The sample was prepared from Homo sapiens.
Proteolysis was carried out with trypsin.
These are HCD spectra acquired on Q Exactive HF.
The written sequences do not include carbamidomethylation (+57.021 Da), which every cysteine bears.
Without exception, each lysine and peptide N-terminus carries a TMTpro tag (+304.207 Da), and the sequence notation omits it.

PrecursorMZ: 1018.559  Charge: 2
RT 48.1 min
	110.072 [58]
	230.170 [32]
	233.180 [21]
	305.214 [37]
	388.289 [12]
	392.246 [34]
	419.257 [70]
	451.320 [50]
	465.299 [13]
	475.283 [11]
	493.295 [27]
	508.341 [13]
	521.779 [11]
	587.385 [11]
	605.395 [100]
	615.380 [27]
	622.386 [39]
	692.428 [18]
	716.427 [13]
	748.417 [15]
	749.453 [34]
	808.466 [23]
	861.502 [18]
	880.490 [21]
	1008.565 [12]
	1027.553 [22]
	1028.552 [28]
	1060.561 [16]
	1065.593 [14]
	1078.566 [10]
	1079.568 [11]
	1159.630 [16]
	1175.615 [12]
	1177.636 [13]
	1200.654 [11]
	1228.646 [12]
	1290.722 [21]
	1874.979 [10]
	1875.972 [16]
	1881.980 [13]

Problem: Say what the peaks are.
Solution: [(451.320, "y1+ +K"), (622.386, "y3+ +GN"), (808.466, "y4+ +W"), (1028.552, "y6+ +GY"), (1175.615, "y7+ +F"), (392.246, "b1+ +S"), (493.295, "b2+ +T"), (748.417, "b5+ +PTG"), (861.502, "b6+ +L"), (1008.565, "b7+ +F"), (1065.593, "b8+ +G"), (1228.646, "b9+ +Y"), (475.283, "b2-H2O+"), (465.299, "a2+"), (1200.654, "a9+"), (305.214, "cleaved tag")]

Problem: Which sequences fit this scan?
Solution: STPTGLFGYWGNK - 0.99